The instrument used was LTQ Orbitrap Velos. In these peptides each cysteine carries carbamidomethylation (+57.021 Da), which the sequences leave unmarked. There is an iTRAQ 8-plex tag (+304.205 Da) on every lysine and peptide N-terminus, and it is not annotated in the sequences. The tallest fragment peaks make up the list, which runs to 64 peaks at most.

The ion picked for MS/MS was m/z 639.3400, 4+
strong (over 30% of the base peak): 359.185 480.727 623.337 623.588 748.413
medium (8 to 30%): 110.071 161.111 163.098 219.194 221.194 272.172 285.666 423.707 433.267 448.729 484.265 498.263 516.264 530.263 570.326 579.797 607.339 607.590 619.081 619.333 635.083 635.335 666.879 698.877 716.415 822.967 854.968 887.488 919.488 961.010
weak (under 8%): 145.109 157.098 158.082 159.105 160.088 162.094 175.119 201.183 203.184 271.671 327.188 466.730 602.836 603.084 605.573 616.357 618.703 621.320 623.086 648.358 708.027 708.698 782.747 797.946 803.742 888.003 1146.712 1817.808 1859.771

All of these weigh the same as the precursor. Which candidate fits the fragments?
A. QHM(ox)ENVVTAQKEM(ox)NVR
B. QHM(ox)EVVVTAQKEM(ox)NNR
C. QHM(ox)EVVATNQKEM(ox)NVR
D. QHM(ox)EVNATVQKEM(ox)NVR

A, QHM(ox)ENVVTAQKEM(ox)NVR. Tally of matched b and y ions: 16 for A, 9 for B, 9 for C and 11 for D.

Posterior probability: 99%
Peak annotations: 175.119 is y1; 648.358 is y8^2; 698.877 is y9^2; 748.413 is y10^2; 797.946 is y11^2; 854.968 is y12^2; 919.488 is y13^2; 708.027 is y15^3; 433.267 is b1; 570.326 is b2; 285.666 is b2^2; 359.185 is b3^2; 423.707 is b4^2; 480.727 is b5^2; 530.263 is b6^2; 579.797 is b7^2; 616.357 is y8-64^2; 666.879 is y9-64^2; 716.415 is y10-64^2; 822.967 is y12-64^2; 887.488 is y13-64^2; 621.320 is b8-18^2; 623.337 is precursor-64^4; 635.083 is precursor-17^4; 110.071 is immonium H; 623.588 is precursor-64^4+i; 635.335 is precursor-17^4+i; 888.003 is y13-64^2+i